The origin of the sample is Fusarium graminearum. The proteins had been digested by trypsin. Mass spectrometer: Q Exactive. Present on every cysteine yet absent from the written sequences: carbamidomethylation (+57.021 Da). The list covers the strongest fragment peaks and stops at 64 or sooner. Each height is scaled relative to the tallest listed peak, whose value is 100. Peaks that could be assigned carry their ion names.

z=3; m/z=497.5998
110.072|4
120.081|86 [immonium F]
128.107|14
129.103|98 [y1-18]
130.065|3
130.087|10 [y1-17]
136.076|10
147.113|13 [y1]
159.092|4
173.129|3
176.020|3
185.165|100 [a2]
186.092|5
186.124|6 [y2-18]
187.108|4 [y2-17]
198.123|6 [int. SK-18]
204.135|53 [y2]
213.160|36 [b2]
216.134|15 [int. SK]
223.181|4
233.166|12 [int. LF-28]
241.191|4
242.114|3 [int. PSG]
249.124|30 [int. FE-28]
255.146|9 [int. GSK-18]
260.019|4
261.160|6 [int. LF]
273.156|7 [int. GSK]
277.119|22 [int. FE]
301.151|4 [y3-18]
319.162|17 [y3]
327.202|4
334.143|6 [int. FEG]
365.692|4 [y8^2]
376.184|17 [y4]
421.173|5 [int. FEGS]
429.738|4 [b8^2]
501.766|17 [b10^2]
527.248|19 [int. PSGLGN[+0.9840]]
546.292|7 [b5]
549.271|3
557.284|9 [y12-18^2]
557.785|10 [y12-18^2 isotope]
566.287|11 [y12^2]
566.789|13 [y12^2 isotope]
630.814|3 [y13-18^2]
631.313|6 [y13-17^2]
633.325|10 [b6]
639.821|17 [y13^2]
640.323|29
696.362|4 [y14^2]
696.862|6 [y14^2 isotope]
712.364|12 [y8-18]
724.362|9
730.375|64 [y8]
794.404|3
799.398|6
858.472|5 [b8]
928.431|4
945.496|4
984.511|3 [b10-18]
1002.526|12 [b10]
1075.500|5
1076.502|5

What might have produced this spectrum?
{"VLFEGSKPSGLGN[+0.9840]GK": 0.99}

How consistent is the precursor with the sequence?
Since the calculated m/z is 497.5998, the error works out to -0.1 ppm.